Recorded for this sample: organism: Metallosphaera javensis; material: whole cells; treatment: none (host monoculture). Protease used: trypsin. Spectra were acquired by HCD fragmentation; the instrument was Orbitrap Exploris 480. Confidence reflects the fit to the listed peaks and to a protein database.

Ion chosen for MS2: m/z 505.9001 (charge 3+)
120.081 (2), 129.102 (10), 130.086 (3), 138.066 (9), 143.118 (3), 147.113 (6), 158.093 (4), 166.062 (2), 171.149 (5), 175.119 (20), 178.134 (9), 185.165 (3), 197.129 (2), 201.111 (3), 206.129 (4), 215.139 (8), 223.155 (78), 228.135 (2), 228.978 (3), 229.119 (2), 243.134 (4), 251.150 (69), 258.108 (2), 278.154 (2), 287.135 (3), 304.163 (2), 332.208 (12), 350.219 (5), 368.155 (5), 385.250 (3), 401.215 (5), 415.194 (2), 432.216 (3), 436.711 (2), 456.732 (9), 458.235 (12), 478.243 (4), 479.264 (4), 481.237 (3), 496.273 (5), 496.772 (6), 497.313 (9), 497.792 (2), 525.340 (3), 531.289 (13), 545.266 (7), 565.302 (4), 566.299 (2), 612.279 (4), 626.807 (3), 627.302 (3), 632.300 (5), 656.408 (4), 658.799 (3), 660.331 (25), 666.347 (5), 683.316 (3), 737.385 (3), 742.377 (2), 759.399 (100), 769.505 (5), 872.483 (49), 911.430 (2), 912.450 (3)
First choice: TEHLMASNSSGPER (prob. 0.90)
Elemental formula: C60H98N20O24S; Mass error: +0.1 ppm; Backbone bonds with an ion: 10 of 13; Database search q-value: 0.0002; Order not fixed by the main ion series: T1-H3, S7-N8
Peaks accounted for:
m/z 158.093: y1-NH3
m/z 175.119: y1
m/z 201.111: y3++
m/z 287.135: y2-NH3
m/z 304.163: y2
m/z 368.155: b3
m/z 401.215: y3
m/z 458.235: y4
m/z 481.237: b4
m/z 545.266: y5
m/z 612.279: b5
m/z 632.300: y6
m/z 683.316: b6